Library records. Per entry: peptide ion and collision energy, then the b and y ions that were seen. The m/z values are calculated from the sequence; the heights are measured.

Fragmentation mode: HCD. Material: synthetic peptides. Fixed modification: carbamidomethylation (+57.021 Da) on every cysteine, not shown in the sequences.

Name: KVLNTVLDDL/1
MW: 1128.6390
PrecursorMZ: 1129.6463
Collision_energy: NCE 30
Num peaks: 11
228.171 8 b2
247.129 7 y2
341.255 30 b3
455.298 26 b4
475.240 11 y4
556.345 36 b5
655.414 100 b6
768.498 60 b7
883.525 63 b8
902.483 8 y8
998.552 59 b9

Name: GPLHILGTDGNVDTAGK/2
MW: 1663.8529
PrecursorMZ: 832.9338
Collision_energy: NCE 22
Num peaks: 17
204.134 18 y2
376.219 27 y4
405.224 36 b4
518.309 100 b5
631.393 64 b6
688.414 9 b7
699.355 73 y14^2
755.897 9 y15^2
761.379 27 y8
789.462 9 b8
876.406 9 y9
904.489 18 b9
977.453 9 y10
1034.475 91 y11
1147.559 100 y12
1260.643 45 y13
1289.648 18 b13

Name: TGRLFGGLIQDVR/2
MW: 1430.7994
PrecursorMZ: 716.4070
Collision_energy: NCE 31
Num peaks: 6
175.119 10 y1
274.187 100 y2
857.484 5 y8
1004.552 5 y9
1117.636 5 y10
1158.627 71 b11

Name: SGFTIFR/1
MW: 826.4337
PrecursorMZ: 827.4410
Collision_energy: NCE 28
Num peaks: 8
175.119 100 y1
292.129 10 b3
322.187 17 y2
393.177 84 b4
435.271 14 y3
506.261 35 b5
536.319 7 y4
653.329 16 b6

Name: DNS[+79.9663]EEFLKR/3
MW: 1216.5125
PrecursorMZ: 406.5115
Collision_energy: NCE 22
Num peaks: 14
152.111 6 y2^2
175.119 21 y1
208.653 7 y3^2
230.077 40 b2
282.187 65 y4^2
303.214 18 y2
346.708 51 y5^2
411.229 40 y6^2
416.298 15 y3
494.729 100 y7^2
551.750 19 y8^2
563.366 14 y4
655.161 6 b5
692.409 6 y5

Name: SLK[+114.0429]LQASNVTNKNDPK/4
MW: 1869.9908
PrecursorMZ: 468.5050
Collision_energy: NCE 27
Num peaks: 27
147.113 7 y1
201.123 12 b2
222.134 4 b3^2
244.166 100 y2
278.676 3 b4^2
342.706 2 b5^2
359.193 2 y3
378.224 1 b6^2
408.714 2 y7^2
443.261 22 b3
458.248 3 y8^2
473.235 3 y4
515.270 5 y9^2
556.345 6 b4
557.632 7 y14^3
558.786 15 y10^2
594.304 33 y11^2
601.330 2 y5
658.334 10 y12^2
684.404 3 b5
714.876 12 y13^2
715.373 9 y6
755.441 2 b6
816.421 8 y7
842.473 1 b7
915.489 1 y8
956.516 1 b8

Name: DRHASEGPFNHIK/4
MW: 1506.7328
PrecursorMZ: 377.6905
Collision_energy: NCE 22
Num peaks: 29
147.113 10 y1
199.132 7 y3^2
205.101 12 b3^2
240.619 10 b4^2
256.153 3 y4^2
260.197 12 y2
272.135 5 b2
284.135 18 b5^2
348.657 8 b6^2
367.189 3 y10^3
377.167 100 b7^2
397.256 13 y3
406.724 18 y7^2
409.194 30 b3
416.855 12 b11^3
425.694 20 b8^2
454.550 3 b12^3
471.246 7 y8^2
480.231 7 b4
499.228 10 b9^2
511.299 23 y4
514.762 17 y9^2
550.280 3 y10^2
556.249 13 b10^2
567.263 2 b5
624.779 5 b11^2
658.367 10 y5
753.327 12 b7
812.441 7 y7

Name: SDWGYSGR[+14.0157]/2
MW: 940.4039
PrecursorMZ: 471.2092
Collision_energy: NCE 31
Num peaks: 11
189.135 4 y1
203.066 9 b2
246.156 5 y2
333.188 22 y3
370.180 3 y6^2
389.146 1 b3
446.167 5 b4
496.251 28 y4
553.273 100 y5
739.352 30 y6
854.379 2 y7

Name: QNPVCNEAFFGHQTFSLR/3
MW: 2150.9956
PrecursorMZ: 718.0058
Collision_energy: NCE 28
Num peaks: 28
175.119 9 y1
243.109 32 b2
288.203 1 y2
340.162 2 b3
375.235 6 y3
439.230 3 b4
444.738 7 y7^2
473.249 7 y8^2
522.303 3 y4
546.783 8 y9^2
620.317 11 y10^2
623.351 14 y5
655.836 14 y11^2
701.304 1 b12^2
720.357 13 y12^2
751.410 15 y6
777.378 22 y13^2
857.394 76 y14^2
888.469 8 y7
906.928 18 y15^2
913.383 3 b8
945.490 22 y8
955.454 100 y16^2
1012.476 3 y17^2
1092.558 14 y9
1239.627 10 y10
1310.664 5 y11
1439.707 1 y12

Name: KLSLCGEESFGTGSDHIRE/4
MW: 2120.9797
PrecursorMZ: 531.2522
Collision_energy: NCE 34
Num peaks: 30
148.060 100 y1
242.186 13 b2
277.656 5 y4^2
304.162 22 y2
329.218 9 b3
330.181 2 b6^2
335.169 2 y5^2
373.512 5 y10^3
378.685 6 y6^2
407.196 27 y7^2
417.246 13 y3
442.302 13 b4
457.720 23 y8^2
459.223 2 b8^2
486.231 77 y9^2
554.305 17 y4
559.765 30 y10^2
576.274 3 b10^2
602.333 12 b5
603.281 23 y11^2
659.354 14 b6
667.802 8 y12^2
669.331 8 y5
756.363 13 y6
788.397 14 b7
813.385 21 y7
914.433 8 y8
917.440 6 b8
971.454 15 y9
1004.472 7 b9